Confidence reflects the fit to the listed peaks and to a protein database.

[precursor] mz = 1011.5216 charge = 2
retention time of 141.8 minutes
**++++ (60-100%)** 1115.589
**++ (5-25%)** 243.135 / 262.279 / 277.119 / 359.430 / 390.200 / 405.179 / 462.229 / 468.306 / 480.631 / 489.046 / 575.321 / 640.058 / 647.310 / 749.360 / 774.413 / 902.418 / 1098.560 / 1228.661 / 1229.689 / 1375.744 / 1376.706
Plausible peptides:
1) IEFEQFLPMLQAISNNK, probability 0.99
Modifications: none
Elemental formula: C92H144N22O27S
Backbone bonds with an ion: 9 of 16
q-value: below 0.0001
Neutral mass: 2021.029 Da
Ion assignments:
1115.59  y10
462.23  y4
1228.66  y11
277.12  internal EF
1375.74  y12
1376.71  b11
390.20  b3
243.14  b2
1098.56  y10-NH3
405.18  internal FEQ
575.32  y5
774.41  y7
647.31  b5

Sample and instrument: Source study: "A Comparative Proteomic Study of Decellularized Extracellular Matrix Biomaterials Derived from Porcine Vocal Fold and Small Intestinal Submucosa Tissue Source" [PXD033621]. The sample originates from Sus scrofa. Conditions of this sample: material: vocal fold; treatment: decellularized. Peptides were produced with trypsin as the protease. What were the spectra measured on? Orbitrap Fusion.